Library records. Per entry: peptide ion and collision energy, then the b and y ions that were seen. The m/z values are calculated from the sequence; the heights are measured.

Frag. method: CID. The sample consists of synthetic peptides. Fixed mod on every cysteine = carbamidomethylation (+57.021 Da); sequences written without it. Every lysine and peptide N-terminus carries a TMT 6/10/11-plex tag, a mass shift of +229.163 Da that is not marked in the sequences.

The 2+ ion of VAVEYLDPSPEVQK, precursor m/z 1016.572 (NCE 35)
m/z 829.50 height 1.00 annotation y5
m/z 628.39 height 0.71 annotation b4
m/z 791.45 height 0.62 annotation b5
m/z 904.53 height 0.58 annotation b6
m/z 1128.61 height 0.42 annotation y8
m/z 499.34 height 0.36 annotation b3
m/z 400.28 height 0.35 annotation b2
m/z 603.40 height 0.33 annotation y3
m/z 504.33 height 0.26 annotation y2
m/z 376.28 height 0.22 annotation y1
m/z 1241.69 height 0.20 annotation y9
m/z 329.24 height 0.17 annotation b1
m/z 1404.76 height 0.16 annotation y10
m/z 916.53 height 0.15 annotation y6
m/z 1019.56 height 0.14 annotation b7
m/z 1203.65 height 0.09 annotation b9
m/z 1533.80 height 0.09 annotation y11
m/z 1703.91 height 0.06 annotation y13
m/z 1429.74 height 0.04 annotation b11
m/z 1632.87 height 0.04 annotation y12
m/z 732.45 height 0.03 annotation y4
m/z 1116.61 height 0.03 annotation b8
m/z 1528.81 height 0.03 annotation b12
m/z 1656.87 height 0.03 annotation b13
m/z 621.35 height 0.01 annotation y9^2

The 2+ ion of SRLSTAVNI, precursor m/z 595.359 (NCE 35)
m/z 529.81 height 1.00 annotation b8^2
m/z 473.30 height 0.20 annotation b2
m/z 944.57 height 0.14 annotation b7
m/z 845.50 height 0.05 annotation b6
m/z 246.14 height 0.04 annotation y2
m/z 423.26 height 0.04 annotation b6^2
m/z 387.74 height 0.02 annotation b5^2
m/z 1058.62 height 0.02 annotation b8

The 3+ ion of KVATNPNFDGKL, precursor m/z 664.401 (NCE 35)
m/z 546.38 height 1.00 annotation y3
m/z 723.41 height 0.94 annotation b9^2
m/z 486.82 height 0.68 annotation b5^2
m/z 972.62 height 0.51 annotation b5
m/z 592.36 height 0.47 annotation b7^2
m/z 808.48 height 0.43 annotation y5
m/z 1019.57 height 0.39 annotation y7
m/z 653.35 height 0.25 annotation y10^2
m/z 379.27 height 0.23 annotation b3^2
m/z 510.29 height 0.20 annotation y7^2
m/z 429.79 height 0.19 annotation b4^2
m/z 535.34 height 0.16 annotation b6^2
m/z 922.52 height 0.13 annotation y6
m/z 858.58 height 0.12 annotation b4
m/z 587.43 height 0.10 annotation b1
m/z 343.75 height 0.09 annotation b2^2
m/z 294.22 height 0.08 annotation b1^2
m/z 757.53 height 0.08 annotation b3
m/z 489.36 height 0.06 annotation y2
m/z 686.50 height 0.05 annotation b2
m/z 751.92 height 0.05 annotation b10^2
m/z 1133.62 height 0.05 annotation y8
m/z 1234.66 height 0.04 annotation y9
m/z 567.31 height 0.03 annotation y8^2
m/z 617.84 height 0.02 annotation y9^2
m/z 1183.72 height 0.02 annotation b7
m/z 665.90 height 0.01 annotation b8^2
m/z 1305.70 height 0.01 annotation y10
m/z 1404.77 height 0.01 annotation y11

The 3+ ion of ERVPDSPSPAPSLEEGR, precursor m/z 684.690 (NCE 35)
m/z 413.73 height 1.00 annotation b5^2
m/z 787.39 height 0.29 annotation y7
m/z 1226.60 height 0.28 annotation y12
m/z 846.44 height 0.26 annotation b14^2
m/z 633.34 height 0.20 annotation b10^2
m/z 910.97 height 0.19 annotation b15^2
m/z 955.48 height 0.19 annotation y9
m/z 457.25 height 0.14 annotation b6^2
m/z 597.82 height 0.13 annotation b9^2
m/z 549.29 height 0.12 annotation b8^2
m/z 394.20 height 0.10 annotation y7^2
m/z 1139.57 height 0.09 annotation y11
m/z 232.14 height 0.08 annotation y2
m/z 361.18 height 0.07 annotation y3
m/z 781.92 height 0.07 annotation b13^2
m/z 826.46 height 0.07 annotation b5
m/z 939.48 height 0.07 annotation b16^2
m/z 478.25 height 0.05 annotation y9^2
m/z 725.38 height 0.05 annotation b12^2
m/z 1042.52 height 0.05 annotation y10
m/z 1097.58 height 0.05 annotation b8
m/z 258.16 height 0.04 annotation b2^2
m/z 490.23 height 0.04 annotation y4
m/z 690.34 height 0.04 annotation y6
m/z 858.43 height 0.04 annotation y8
m/z 1265.67 height 0.04 annotation b10
m/z 505.78 height 0.03 annotation b7^2
m/z 603.31 height 0.03 annotation y5
m/z 847.43 height 0.03 annotation y16^2
m/z 913.49 height 0.03 annotation b6
m/z 356.22 height 0.02 annotation b4^2
m/z 359.21 height 0.02 annotation b1
m/z 515.31 height 0.02 annotation b2
m/z 570.29 height 0.02 annotation y11^2
m/z 614.38 height 0.02 annotation b3
m/z 769.38 height 0.02 annotation y15^2
m/z 307.69 height 0.01 annotation b3^2
m/z 671.32 height 0.01 annotation y13^2
m/z 711.44 height 0.01 annotation b4

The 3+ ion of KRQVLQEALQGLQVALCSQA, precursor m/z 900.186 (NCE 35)
m/z 1061.15 height 1.00 annotation b15^2
m/z 1117.69 height 0.91 annotation b16^2
m/z 1025.63 height 0.76 annotation b14^2
m/z 976.10 height 0.64 annotation b13^2
m/z 827.01 height 0.34 annotation b10^2
m/z 855.52 height 0.25 annotation b11^2
m/z 912.07 height 0.25 annotation b12^2
m/z 762.98 height 0.23 annotation b9^2
m/z 1197.71 height 0.20 annotation b17^2
m/z 1241.22 height 0.15 annotation b18^2
m/z 670.92 height 0.12 annotation b7^2
m/z 743.53 height 0.12 annotation b2
m/z 706.44 height 0.11 annotation b8^2
m/z 876.42 height 0.11 annotation y8
m/z 465.18 height 0.07 annotation y4
m/z 748.37 height 0.06 annotation y7
m/z 578.26 height 0.05 annotation y5
m/z 606.40 height 0.04 annotation b6^2
m/z 649.30 height 0.04 annotation y6
m/z 1046.53 height 0.04 annotation y10
m/z 485.83 height 0.03 annotation b4^2
m/z 542.37 height 0.03 annotation b5^2
m/z 1174.59 height 0.03 annotation y11
m/z 305.15 height 0.02 annotation y3
m/z 1211.80 height 0.02 annotation b6
m/z 1358.71 height 0.02 annotation y13
m/z 372.27 height 0.01 annotation b2^2
m/z 970.66 height 0.01 annotation b4
m/z 1056.57 height 0.01 annotation y19^2
m/z 1083.74 height 0.01 annotation b5
m/z 1340.84 height 0.01 annotation b7
m/z 1524.96 height 0.01 annotation b9

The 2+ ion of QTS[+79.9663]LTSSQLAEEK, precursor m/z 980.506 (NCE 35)
m/z 376.28 height 1.00 annotation y1
m/z 1221.65 height 1.00 annotation y9
m/z 705.40 height 0.84 annotation y4
m/z 1120.60 height 0.75 annotation y8
m/z 1334.74 height 0.72 annotation y10
m/z 505.32 height 0.63 annotation y2
m/z 1033.57 height 0.63 annotation y7
m/z 634.36 height 0.59 annotation y3
m/z 927.44 height 0.57 annotation b6
m/z 818.48 height 0.56 annotation y5
m/z 358.23 height 0.33 annotation b1
m/z 946.54 height 0.32 annotation y6
m/z 1584.74 height 0.29 annotation b12
m/z 751.37 height 0.27 annotation y11^2
m/z 473.77 height 0.23 annotation y6^2
m/z 1455.69 height 0.22 annotation b11
m/z 459.28 height 0.19 annotation b2
m/z 1255.61 height 0.17 annotation b9
m/z 840.41 height 0.16 annotation b5
m/z 1501.73 height 0.16 annotation y11
m/z 1326.65 height 0.15 annotation b10
m/z 560.81 height 0.14 annotation y8^2
m/z 1602.78 height 0.13 annotation y12
m/z 1142.53 height 0.05 annotation b8
m/z 517.29 height 0.04 annotation y7^2
m/z 667.87 height 0.04 annotation y10^2
m/z 1014.47 height 0.04 annotation b7
m/z 801.89 height 0.03 annotation y12^2
m/z 611.33 height 0.02 annotation y9^2

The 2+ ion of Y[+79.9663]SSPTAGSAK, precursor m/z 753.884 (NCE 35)
m/z 744.32 height 1.00 annotation b4
m/z 376.28 height 0.36 annotation y1
m/z 860.50 height 0.32 annotation y7
m/z 473.20 height 0.20 annotation b1
m/z 591.37 height 0.18 annotation y4
m/z 662.40 height 0.18 annotation y5
m/z 1034.57 height 0.17 annotation y9
m/z 647.26 height 0.15 annotation b3
m/z 947.54 height 0.15 annotation y8
m/z 560.23 height 0.11 annotation b2
m/z 447.31 height 0.09 annotation y2
m/z 534.34 height 0.07 annotation y3
m/z 474.27 height 0.06 annotation y8^2
m/z 763.45 height 0.06 annotation y6
m/z 973.42 height 0.06 annotation b7
m/z 1131.49 height 0.06 annotation b9
m/z 845.36 height 0.04 annotation b5
m/z 517.79 height 0.03 annotation y9^2
m/z 916.40 height 0.03 annotation b6
m/z 331.71 height 0.02 annotation y5^2

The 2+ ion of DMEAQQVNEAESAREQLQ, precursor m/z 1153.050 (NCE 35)
m/z 1031.51 height 1.00 annotation y9
m/z 1274.59 height 0.90 annotation b9
m/z 1023.47 height 0.70 annotation b16^2
m/z 932.43 height 0.62 annotation b6
m/z 605.28 height 0.52 annotation b3
m/z 1080.02 height 0.50 annotation b17^2
m/z 831.43 height 0.47 annotation y7
m/z 804.38 height 0.46 annotation b5
m/z 1474.67 height 0.31 annotation b11
m/z 959.44 height 0.30 annotation b15^2
m/z 1373.67 height 0.30 annotation y12
m/z 1700.82 height 0.29 annotation y15
m/z 676.32 height 0.28 annotation b4
m/z 1501.72 height 0.24 annotation y13
m/z 1960.90 height 0.20 annotation y17
m/z 894.92 height 0.19 annotation b14^2
m/z 1345.63 height 0.18 annotation b10
m/z 960.47 height 0.17 annotation y8
m/z 345.20 height 0.15 annotation b1
m/z 476.24 height 0.15 annotation b2
m/z 1629.78 height 0.13 annotation y14
m/z 1829.86 height 0.09 annotation y16
m/z 673.36 height 0.08 annotation y5
m/z 744.40 height 0.08 annotation y6
m/z 1160.55 height 0.08 annotation y10
m/z 1561.70 height 0.05 annotation b12
m/z 915.43 height 0.04 annotation y16^2
m/z 1632.74 height 0.04 annotation b13
m/z 637.80 height 0.02 annotation y11^2
m/z 815.40 height 0.02 annotation y14^2
m/z 980.96 height 0.02 annotation y17^2
m/z 1917.88 height 0.02 annotation b15
m/z 1788.84 height 0.01 annotation b14

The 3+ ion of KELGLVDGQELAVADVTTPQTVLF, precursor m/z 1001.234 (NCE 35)
m/z 1149.65 height 1.00 annotation b18^2
m/z 1099.13 height 0.76 annotation b17^2
m/z 1048.60 height 0.53 annotation b16^2
m/z 906.49 height 0.40 annotation y8
m/z 906.04 height 0.27 annotation b13^2
m/z 704.40 height 0.21 annotation y6
m/z 941.56 height 0.21 annotation b14^2
m/z 805.45 height 0.20 annotation y7
m/z 856.50 height 0.11 annotation b12^2
m/z 1191.63 height 0.11 annotation y11
m/z 1361.73 height 0.10 annotation y13
m/z 764.44 height 0.06 annotation b10^2
m/z 820.98 height 0.06 annotation b11^2
m/z 1120.59 height 0.04 annotation y10
m/z 549.87 height 0.03 annotation b6^2
m/z 607.34 height 0.03 annotation y5
m/z 699.92 height 0.03 annotation b9^2
m/z 1290.69 height 0.03 annotation y12
m/z 1312.73 height 0.03 annotation b21^2
m/z 1213.76 height 0.01 annotation b7
m/z 1262.21 height 0.01 annotation b20^2

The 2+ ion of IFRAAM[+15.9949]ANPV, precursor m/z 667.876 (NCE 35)
m/z 560.81 height 1.00 annotation b8^2
m/z 1120.61 height 0.35 annotation b8
m/z 618.29 height 0.28 annotation y6
m/z 609.34 height 0.21 annotation b9^2
m/z 215.14 height 0.13 annotation y2
m/z 646.42 height 0.11 annotation b3
m/z 547.25 height 0.09 annotation y5
m/z 343.25 height 0.07 annotation b1
m/z 503.79 height 0.07 annotation b7^2
m/z 992.50 height 0.06 annotation y9
m/z 788.50 height 0.04 annotation b5
m/z 935.53 height 0.04 annotation b6
m/z 1006.57 height 0.04 annotation b7
m/z 394.75 height 0.03 annotation b5^2
m/z 423.22 height 0.03 annotation y8^2
m/z 468.27 height 0.03 annotation b6^2
m/z 490.32 height 0.03 annotation b2
m/z 329.18 height 0.02 annotation y3
m/z 845.43 height 0.02 annotation y8

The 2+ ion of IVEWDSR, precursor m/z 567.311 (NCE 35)
m/z 872.47 height 1.00 annotation b5
m/z 262.15 height 0.74 annotation y2
m/z 343.25 height 0.05 annotation b1
m/z 442.32 height 0.04 annotation b2
m/z 791.37 height 0.04 annotation y6
m/z 571.37 height 0.03 annotation b3
m/z 175.12 height 0.02 annotation y1
m/z 757.44 height 0.02 annotation b4
m/z 959.50 height 0.02 annotation b6
m/z 692.30 height 0.01 annotation y5

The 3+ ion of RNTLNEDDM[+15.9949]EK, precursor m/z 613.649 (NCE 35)
m/z 594.30 height 1.00 annotation b8^2
m/z 536.78 height 0.48 annotation b7^2
m/z 652.35 height 0.19 annotation y3
m/z 479.27 height 0.14 annotation b6^2
m/z 767.38 height 0.14 annotation y4
m/z 376.28 height 0.10 annotation y1
m/z 414.75 height 0.10 annotation b5^2
m/z 505.32 height 0.10 annotation y2

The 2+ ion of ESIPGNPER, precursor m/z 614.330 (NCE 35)
m/z 669.33 height 1.00 annotation y6
m/z 559.33 height 0.90 annotation b3
m/z 827.45 height 0.69 annotation b6
m/z 869.45 height 0.50 annotation y8
m/z 446.24 height 0.48 annotation b2
m/z 1053.54 height 0.40 annotation b8
m/z 359.21 height 0.25 annotation b1
m/z 782.42 height 0.20 annotation y7
m/z 401.21 height 0.13 annotation y3
m/z 713.40 height 0.10 annotation b5
m/z 572.28 height 0.06 annotation y5
m/z 175.12 height 0.05 annotation y1
m/z 656.38 height 0.03 annotation b4
m/z 515.26 height 0.02 annotation y4
m/z 286.64 height 0.01 annotation y5^2
m/z 391.71 height 0.01 annotation y7^2